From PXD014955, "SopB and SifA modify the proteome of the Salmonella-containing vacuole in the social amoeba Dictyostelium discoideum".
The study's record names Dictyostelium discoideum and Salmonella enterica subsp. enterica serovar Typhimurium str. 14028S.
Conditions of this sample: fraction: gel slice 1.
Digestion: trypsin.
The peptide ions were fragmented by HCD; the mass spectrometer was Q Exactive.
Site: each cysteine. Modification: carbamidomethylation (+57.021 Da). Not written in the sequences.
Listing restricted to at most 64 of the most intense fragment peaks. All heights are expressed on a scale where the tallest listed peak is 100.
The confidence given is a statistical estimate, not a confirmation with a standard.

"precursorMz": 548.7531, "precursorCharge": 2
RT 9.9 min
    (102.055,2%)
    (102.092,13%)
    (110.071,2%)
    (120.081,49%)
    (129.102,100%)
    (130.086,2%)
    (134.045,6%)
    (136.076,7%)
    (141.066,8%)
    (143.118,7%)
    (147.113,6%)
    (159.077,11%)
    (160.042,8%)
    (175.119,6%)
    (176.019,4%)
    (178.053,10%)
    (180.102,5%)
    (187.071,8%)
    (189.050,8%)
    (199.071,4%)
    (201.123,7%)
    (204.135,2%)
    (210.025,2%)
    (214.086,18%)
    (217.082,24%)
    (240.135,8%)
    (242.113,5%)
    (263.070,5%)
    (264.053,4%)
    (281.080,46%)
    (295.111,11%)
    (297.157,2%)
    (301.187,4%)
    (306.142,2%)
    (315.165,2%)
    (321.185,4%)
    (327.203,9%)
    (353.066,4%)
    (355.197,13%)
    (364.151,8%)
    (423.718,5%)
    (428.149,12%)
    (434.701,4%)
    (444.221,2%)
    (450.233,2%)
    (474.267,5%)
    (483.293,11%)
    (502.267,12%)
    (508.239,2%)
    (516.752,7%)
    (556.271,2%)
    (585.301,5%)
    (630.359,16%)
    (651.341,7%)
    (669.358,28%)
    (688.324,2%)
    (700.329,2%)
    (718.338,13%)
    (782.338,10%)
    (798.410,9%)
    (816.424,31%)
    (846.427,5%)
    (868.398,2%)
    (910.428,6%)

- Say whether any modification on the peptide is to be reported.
  Yes, namely oxidation on M9 and deamidation on N10.

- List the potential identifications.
  GEKPSGLFM(ox)N(deam)
Certainty: high, 99%
Could also be: nothing close

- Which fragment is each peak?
  134.045 y1 | 281.080 y2 | 428.149 y3 | 782.338 y7 | 910.428 y8 | 187.071 b2 | 315.165 b3 | 556.271 b6 | 669.358 b7 | 816.424 b8 | 217.082 y2-CH4SO | 263.070 y2-H2O | 264.053 y2-NH3 | 364.151 y3-CH4SO | 718.338 y7-CH4SO | 297.157 b3-H2O | 651.341 b7-H2O | 798.410 b8-H2O | 159.077 a2 | 516.752 prec-CH4SO++ | 242.113 int. PSG | 355.197 int. EKP | 502.267 int. PSGLF | 102.055 Imm-E | 120.081 Imm-F

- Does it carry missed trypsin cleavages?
  Zero missed sites.

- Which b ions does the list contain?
  b2, b3, b6, b7 and b8.

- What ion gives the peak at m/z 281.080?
  The m/z 281.080 peak is y2, meaning the last 2 residues (MN), charge 1+.

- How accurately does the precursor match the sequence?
  The calculated m/z is 548.7526, so the error is +0.9 ppm.